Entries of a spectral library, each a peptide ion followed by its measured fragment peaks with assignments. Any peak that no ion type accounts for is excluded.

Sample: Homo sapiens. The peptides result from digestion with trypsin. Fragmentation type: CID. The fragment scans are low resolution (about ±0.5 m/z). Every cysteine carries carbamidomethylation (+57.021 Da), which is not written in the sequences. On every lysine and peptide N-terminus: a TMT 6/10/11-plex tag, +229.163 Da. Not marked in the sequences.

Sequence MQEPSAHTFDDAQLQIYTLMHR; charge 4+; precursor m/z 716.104
443.21	98	y3
556.33	117	y4
618.33	193	b3
657.37	238	y5
658.25	87	y5 13C
663.82	88	y16+++
698.39	97	b4-NH3
744.99	264	y12++ or b11++
748.90	289	y19+++
780.53	264	b12++
820.38	429	y6
821.47	180	y6 13C
835.54	182	b13-H2O++
844.52	999	b13++
873.37	77	b6
875.99	99	y14++
892.14	69	b14-H2O++
926.66	126	y15++
933.42	228	y7
934.41	101	y7 13C
956.04	84	b15-H2O++
965.15	462	b15++
1021.60	146	b16++ or y17-H2O++
1061.49	94	y8
1144.79	64	b18-H2O++
Estimated confidence: 0.99